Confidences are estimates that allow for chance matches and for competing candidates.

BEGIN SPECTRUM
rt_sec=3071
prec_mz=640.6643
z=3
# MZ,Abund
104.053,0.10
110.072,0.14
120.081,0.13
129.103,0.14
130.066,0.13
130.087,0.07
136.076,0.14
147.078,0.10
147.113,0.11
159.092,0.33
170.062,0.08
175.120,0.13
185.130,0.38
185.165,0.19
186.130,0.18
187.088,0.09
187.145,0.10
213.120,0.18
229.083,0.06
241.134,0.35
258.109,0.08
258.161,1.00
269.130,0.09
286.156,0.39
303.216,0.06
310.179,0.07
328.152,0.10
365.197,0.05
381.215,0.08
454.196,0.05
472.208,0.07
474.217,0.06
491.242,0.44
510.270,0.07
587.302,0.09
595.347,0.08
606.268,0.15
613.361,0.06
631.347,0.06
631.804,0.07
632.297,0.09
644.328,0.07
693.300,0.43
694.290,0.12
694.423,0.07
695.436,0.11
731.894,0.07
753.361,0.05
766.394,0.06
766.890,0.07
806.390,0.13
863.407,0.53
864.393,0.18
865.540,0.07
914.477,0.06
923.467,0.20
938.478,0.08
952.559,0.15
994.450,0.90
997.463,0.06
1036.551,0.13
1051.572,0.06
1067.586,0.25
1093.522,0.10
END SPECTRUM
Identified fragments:
175.120,y1 +R
510.270,y4 +YAT
753.361,y6 +NE
923.467,y8 +GL
1036.551,y9 +L
587.302,y10^2 +H
644.328,y11^2 +N
766.394,y13^2 +ML
258.161,y2-H2O
258.109,b3-H2O
147.078,a2
104.053,imm(M)
110.072,imm(H)
136.076,imm(Y)
766.890,y13^2+i
Rank 1: SSTLMLNHLGLNEYATR, probability 90%
Molecular formula: C82H134N24O27S
Monoisotopic mass: 1918.9571 Da
Protein match: Isocitrate dehydrogenase [NAD] subunit 1, mitochondrial (IDH1, P28834)
Protein positions: 305-321
Taxon: Saccharomyces cerevisiae
Termini: one end was not made by the enzyme
Order not fixed by the main ion series: S1-L4, M5-L6, G10-L11, N12-E13, Y14-T16

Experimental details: Derived from Saccharomyces cerevisiae. The proteins had been digested by trypsin. These are HCD spectra.